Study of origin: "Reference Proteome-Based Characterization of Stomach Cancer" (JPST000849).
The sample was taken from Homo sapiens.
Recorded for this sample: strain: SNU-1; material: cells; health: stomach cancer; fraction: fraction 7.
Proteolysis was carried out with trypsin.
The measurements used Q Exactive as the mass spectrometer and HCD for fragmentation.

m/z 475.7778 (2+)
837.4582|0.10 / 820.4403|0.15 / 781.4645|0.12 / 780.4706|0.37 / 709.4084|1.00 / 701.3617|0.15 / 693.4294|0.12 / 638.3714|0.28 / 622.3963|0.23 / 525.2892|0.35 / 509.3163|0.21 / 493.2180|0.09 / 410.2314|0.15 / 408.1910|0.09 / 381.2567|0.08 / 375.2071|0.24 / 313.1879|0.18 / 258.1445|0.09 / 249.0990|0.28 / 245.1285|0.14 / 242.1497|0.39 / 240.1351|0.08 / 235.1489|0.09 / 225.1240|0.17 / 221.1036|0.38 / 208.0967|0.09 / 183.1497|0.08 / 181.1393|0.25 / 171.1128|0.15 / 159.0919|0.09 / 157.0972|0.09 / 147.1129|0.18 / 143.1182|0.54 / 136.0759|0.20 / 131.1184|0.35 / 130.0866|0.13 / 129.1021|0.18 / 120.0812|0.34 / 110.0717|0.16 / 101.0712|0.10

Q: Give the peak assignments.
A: 181.1393 y1 +R[+6.0201], 525.2892 y4 +SWA, 638.3714 y5 +I, 709.4084 y6 +A, 242.1497 b2 +LQ, 313.1879 b3 +A, 235.1489 y2-NH3, 820.4403 y7-NH3, 410.2314 y7-H2O²⁺, 225.1240 b2-NH3, 101.0712 imm Q, 159.0919 imm W

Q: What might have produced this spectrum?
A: {"LQAISWAR[+6.0201]": "near certain"}

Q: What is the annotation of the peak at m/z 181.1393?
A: Ion y1 is the peak at m/z 181.1393: the last residue (R), charge 1+.

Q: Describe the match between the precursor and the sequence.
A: Since the calculated m/z is 475.7793, the error works out to -3.2 ppm.

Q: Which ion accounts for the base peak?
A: The identity of the m/z 709.4084 peak is y6: the last 6 residues (AISWAR), charge 1+.